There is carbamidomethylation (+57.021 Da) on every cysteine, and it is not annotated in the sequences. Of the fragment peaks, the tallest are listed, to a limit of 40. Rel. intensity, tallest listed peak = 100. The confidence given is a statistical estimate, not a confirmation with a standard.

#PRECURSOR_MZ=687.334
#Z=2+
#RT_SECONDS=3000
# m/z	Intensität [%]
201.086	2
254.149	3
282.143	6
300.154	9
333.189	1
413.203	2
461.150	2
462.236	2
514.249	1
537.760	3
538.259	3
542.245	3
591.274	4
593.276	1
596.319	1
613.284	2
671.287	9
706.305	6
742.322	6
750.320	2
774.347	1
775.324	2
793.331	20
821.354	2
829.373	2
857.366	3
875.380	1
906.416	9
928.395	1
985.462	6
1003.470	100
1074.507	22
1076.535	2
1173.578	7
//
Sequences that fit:
1) EAVAPLSDEEWK | 0.99
Theoretical neutral mass: 1372.6511 Da; Explained intensity: 88%; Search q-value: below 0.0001; Measured neutral mass: 1372.653 Da
Fragment matches:
201.086  b2
282.143  b3-H2O
300.154  b3
333.189  y2
413.203  int. PLSD
461.150  int. SDEE
462.236  y3
537.760  y9 2+
538.259  y9 2+ iso1
542.245  int. PLSDE
591.274  y4
671.287  int. PLSDEE
706.305  y5
775.324  y6-H2O
793.331  y6
906.416  y7
985.462  y8-H2O
1003.470  y8
1074.507  y9
1173.578  y10

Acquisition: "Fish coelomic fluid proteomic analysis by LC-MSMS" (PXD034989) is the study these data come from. Proteolysis: trypsin. What were the spectra measured on? timsTOF Pro.